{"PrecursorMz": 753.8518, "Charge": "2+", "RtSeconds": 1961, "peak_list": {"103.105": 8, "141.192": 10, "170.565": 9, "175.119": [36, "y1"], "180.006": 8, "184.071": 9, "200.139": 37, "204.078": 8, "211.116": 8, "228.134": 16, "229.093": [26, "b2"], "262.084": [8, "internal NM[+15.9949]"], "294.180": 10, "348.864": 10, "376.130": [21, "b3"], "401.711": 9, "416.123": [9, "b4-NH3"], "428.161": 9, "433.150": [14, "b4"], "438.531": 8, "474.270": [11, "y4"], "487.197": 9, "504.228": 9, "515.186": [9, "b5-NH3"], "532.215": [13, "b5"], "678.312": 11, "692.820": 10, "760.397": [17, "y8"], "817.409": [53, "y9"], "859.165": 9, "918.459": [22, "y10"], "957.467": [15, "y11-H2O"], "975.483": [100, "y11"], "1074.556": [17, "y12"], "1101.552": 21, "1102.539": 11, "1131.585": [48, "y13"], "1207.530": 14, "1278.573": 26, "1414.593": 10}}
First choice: NNM[+15.9949]GVGTGGGATAIDR
Certainty: 0.99
Modified residues: oxidation on M3; Theoretical neutral mass: 1505.6893 Da; Backbone bonds with an ion: 9 of 15; Residues whose order the peaks leave open: G9-T12, A13-D15

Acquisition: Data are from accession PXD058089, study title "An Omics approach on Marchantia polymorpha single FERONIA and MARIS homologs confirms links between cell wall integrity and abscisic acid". In terms of species, the sample is from Marchantia polymorpha. Sample conditions: run type: fraction series; material: thallus with rhizoids; pooled conditions: Tak-1, Tak-2, Mpfer-1, Mpmri-1; extract: strong cation exchange fractionation; fraction: SCX fraction 5. Proteins were proteolysed with trypsin. Tandem mass spectra were obtained on Q Exactive Plus by means of HCD fragmentation.